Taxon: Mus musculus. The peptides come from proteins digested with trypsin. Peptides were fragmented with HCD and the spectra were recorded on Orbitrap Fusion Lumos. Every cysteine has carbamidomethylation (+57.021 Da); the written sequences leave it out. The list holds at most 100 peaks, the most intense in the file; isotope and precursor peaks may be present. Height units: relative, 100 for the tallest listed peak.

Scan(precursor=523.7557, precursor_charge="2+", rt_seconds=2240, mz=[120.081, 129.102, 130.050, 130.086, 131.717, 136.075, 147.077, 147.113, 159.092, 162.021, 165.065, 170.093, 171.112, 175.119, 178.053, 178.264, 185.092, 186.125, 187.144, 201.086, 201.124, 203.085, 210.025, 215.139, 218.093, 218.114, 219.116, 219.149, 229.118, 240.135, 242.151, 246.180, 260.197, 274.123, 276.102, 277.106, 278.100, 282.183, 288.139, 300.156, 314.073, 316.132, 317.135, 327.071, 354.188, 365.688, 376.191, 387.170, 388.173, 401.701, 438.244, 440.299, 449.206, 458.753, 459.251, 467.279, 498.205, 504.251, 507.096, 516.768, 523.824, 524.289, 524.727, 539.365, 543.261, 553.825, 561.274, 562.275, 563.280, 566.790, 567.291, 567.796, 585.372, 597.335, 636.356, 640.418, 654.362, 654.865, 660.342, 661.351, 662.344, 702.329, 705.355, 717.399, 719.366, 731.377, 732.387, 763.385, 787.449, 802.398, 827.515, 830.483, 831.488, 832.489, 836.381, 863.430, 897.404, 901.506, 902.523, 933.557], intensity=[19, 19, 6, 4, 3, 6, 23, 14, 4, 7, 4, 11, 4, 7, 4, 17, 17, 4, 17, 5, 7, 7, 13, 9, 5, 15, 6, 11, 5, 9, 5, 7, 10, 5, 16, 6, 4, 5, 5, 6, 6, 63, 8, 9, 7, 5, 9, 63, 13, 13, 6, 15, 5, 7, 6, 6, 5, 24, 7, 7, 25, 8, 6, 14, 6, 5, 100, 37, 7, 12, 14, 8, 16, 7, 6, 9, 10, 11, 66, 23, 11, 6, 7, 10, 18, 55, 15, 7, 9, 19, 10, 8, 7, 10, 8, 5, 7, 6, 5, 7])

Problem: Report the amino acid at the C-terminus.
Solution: R, that is, arginine.

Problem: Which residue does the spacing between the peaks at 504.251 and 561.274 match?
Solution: Spacing 57.023 -> glycine (G), residue mass 57.021.

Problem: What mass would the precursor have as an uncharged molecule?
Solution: Evaluating 2 × (m/z − 1.00728) gives 1045.497 Da.

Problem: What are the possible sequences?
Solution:
1. (ac)-AAMAVGGAGGSR - very high, 99%

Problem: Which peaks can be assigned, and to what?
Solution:
mz,ion
175.119,y1
185.092,b2
274.123,int(AMA)
288.139,a3
316.132,b3
317.135,b3 isotope
376.191,y4
387.170,b4
388.173,b4 isotope
504.251,y6
543.261,b6
561.274,y7
562.275,y7 isotope
563.280,y7 2nd isotope
660.342,y8
661.351,y8 isotope
731.377,y9

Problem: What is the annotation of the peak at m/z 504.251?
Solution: The ion at m/z 504.251 is y6, corresponding to the last 6 residues (GAGGSR), charge 1+.